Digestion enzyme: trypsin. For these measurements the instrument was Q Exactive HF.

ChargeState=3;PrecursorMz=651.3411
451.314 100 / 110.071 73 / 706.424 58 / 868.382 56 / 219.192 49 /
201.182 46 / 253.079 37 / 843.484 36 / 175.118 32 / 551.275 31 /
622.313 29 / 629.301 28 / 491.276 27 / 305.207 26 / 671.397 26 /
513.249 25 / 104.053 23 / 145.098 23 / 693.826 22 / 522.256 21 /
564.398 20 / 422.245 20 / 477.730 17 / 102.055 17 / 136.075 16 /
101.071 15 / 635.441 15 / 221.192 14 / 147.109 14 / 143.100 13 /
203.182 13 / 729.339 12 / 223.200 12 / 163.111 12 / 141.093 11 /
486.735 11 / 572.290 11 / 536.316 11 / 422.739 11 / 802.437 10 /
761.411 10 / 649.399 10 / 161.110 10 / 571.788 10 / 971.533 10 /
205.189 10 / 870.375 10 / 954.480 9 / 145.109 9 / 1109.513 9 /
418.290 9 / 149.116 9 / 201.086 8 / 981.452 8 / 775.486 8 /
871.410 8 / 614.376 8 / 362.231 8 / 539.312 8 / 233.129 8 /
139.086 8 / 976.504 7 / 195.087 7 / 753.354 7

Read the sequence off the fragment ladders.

Precursor: m/z 651.3411; charge: 3+; neutral mass: 1951.001 Da.

y ions in order from the C-terminus, measured from water plus a proton (19.018):
y1 175.118: +156.100 = R
y(n) 536.316: +361.198 = an unassigned stretch
y(n) 649.399: +113.083 = L/I
y(n) 706.424: +57.025 = G
y(n) 843.484: +137.060 = H
y(n) 971.533: +128.049 = Q
How far from the last y ion to MH+? 980.48 = an unassigned stretch

In the b series, reading runs from the N-terminus and begins at a proton (1.007):
b1 362.231: +361.224 = G with the terminal +304.21
b2 491.276: +129.045 = E
b3 622.313: +131.037 = M
b4 753.354: +131.041 = M
b5 868.382: +115.028 = D
b6 981.452: +113.070 = L/I
b7 1109.513: +128.061 = Q

Reading, N- to C-terminus: (itraq8)-GEMMDLQHGL[gap 361.198]R (unresolved stretches are given as masses). L = Leu or Ile.

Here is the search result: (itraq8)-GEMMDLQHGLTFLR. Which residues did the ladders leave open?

361.198: TFL, 361.200 by calculation
The peptide's calculated mass is 1950.996 Da.

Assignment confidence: very high, 99%
Peak labels:
110.071 Imm-H
706.424 y6
868.382 b5
843.484 y7
175.118 y1
622.313 b3
491.276 b2
104.053 Imm-M
422.245 y7(2+)
102.055 Imm-E
101.071 Imm-Q
536.316 y4
649.399 y5
971.533 y8
1109.513 b7
981.452 b6
362.231 b1
976.504 p(2+)
753.354 b4